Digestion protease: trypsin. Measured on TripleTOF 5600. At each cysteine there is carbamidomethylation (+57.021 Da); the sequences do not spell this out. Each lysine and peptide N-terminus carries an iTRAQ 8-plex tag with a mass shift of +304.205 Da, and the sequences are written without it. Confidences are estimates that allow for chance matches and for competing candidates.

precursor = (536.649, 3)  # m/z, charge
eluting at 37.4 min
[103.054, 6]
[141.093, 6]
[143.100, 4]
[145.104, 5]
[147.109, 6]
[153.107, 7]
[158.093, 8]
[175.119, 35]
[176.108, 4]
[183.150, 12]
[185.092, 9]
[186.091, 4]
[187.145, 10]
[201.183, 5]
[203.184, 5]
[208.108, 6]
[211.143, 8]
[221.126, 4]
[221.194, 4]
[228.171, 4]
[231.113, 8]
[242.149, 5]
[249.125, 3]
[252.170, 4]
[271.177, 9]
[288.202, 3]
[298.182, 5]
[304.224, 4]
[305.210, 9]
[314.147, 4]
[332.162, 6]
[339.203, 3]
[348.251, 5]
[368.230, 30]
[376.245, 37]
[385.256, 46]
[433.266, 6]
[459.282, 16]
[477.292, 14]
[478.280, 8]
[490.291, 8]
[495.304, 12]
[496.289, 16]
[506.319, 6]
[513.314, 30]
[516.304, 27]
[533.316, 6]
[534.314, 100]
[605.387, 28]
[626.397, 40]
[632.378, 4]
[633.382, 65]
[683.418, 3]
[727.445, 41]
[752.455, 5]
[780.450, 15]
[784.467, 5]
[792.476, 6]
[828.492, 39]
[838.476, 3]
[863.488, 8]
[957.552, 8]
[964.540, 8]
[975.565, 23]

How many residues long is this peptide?
A total of 12 residues.

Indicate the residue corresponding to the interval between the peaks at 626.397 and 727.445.
Observed difference: 101.048. Matching residue: threonine (T). Residue mass: 101.048.

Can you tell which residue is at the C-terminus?
Residue: arginine (R).

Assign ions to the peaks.
175.119 y1
288.202 y2
385.256 y3
513.314 y4
626.397 y5
727.445 y6
828.492 y7
975.565 y8
376.245 b1
477.292 b2
534.314 b3
633.382 b4
780.450 b5
158.093 y1-NH3
271.177 y2-NH3
368.230 y3-NH3
495.304 y4-H2O
496.289 y4-NH3
957.552 y8-H2O
459.282 b2-H2O
516.304 b3-H2O
863.488 b6-H2O
964.540 b7-H2O
348.251 a1
506.319 a3
605.387 a4
752.455 a5
183.150 int PL-CO
211.143 int PL
221.126 int FT-CO
231.113 int FT-H2O
242.149 int LQ
249.125 int FT
339.203 int LQP
305.210 cleaved tag

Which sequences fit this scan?
ATGVFTTLQPLR
Confidence: firm, 99%

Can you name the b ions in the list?
b1, b2, b3, b4 and b5.

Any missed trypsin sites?
Count: 0.

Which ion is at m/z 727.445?
m/z 727.445: y6, the last 6 residues (TLQPLR), charge 1+.

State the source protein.
Fibronectin (Fn1, P11276), residues 1077 to 1088.